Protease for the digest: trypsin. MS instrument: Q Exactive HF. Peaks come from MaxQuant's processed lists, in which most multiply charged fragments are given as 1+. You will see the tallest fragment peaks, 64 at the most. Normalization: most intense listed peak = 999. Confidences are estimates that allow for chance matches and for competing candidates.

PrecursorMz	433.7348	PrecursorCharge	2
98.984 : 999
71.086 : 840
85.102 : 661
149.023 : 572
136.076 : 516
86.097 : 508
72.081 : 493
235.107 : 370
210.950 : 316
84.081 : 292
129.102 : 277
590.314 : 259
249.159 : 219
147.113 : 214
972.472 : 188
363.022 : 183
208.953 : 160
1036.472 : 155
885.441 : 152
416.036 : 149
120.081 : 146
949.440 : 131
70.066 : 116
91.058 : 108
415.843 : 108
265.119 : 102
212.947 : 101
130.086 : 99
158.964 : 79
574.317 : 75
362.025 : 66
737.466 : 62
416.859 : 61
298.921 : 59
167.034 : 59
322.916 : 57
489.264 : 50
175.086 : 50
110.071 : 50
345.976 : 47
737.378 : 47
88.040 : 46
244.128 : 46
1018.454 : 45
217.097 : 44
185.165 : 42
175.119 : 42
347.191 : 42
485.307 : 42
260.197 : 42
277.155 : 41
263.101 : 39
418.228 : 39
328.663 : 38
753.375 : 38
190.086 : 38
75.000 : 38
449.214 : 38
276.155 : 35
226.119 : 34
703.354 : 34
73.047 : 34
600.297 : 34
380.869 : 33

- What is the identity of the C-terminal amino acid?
  Lysine (K)

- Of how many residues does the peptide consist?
  A total of 8 residues.

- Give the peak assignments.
  84.081 K-NH3 immonium, 86.097 L/I immonium, 129.102 y1-H2O, 130.086 y1-NH3, 136.076 Y immonium, 147.113 y1, 226.119 internal-TAA-H2O, 244.128 internal-TAA, 249.159 a2, 276.155 y2, 277.155 b2, 347.191 y3, 418.228 y4, 489.264 y5, 590.314 y6, 753.375 y7

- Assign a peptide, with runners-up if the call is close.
  #1 LYTAAAEK (0.99)

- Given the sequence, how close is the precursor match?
  Since the calculated m/z is 433.7345, the error works out to +0.6 ppm.

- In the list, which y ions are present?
  y1, y2, y3, y4, y5, y6 and y7.